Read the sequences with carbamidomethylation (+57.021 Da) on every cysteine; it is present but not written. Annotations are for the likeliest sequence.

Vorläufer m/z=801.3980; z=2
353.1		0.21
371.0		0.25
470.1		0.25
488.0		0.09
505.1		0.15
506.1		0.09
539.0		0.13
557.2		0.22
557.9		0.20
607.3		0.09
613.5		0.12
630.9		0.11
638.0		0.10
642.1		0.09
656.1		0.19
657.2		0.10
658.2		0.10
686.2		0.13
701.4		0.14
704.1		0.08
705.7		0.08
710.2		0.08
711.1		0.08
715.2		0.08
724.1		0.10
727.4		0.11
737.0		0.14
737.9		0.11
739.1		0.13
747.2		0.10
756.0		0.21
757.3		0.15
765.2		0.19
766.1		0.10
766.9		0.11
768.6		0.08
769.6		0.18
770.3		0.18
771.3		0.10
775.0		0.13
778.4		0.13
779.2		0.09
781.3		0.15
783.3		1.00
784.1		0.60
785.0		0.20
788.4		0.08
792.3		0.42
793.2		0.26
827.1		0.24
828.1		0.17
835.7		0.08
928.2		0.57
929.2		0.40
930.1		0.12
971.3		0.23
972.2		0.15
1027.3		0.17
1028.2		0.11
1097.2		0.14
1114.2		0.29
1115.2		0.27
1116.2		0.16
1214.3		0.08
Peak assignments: 371.0 (b4-H2O), 470.1 (b5-H2O), 488.0 (b5), 505.1 (y5), 607.3 (y12++), 642.1 (y6), 656.1 (b7-H2O), 657.2 (b7-H2O isotope), 739.1 (y7-NH3), 756.0 (y7), 775.0 (b8), 792.3 (precursor-H2O++), 827.1 (y8), 928.2 (y9), 929.2 (y9 isotope), 1027.3 (y10), 1028.2 (y10 isotope), 1097.2 (b11), 1114.2 (y11)
Call: [+42.0106]-SASTVSVTANHSAATR (0.99)
Molecular formula: C64H108N22O26
Mass error: +0.6 ppm
Share of listed intensity explained: 35%
Cleavages seen: 8 of 15
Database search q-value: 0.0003
Order not fixed by the main ion series: S1-T4, S12-R16

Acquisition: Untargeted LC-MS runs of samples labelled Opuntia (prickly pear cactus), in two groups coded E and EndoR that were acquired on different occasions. Proteins were cut into peptides with trypsin. The experiment used CID for fragmentation. Expect fragment mass errors of up to 0.5 m/z.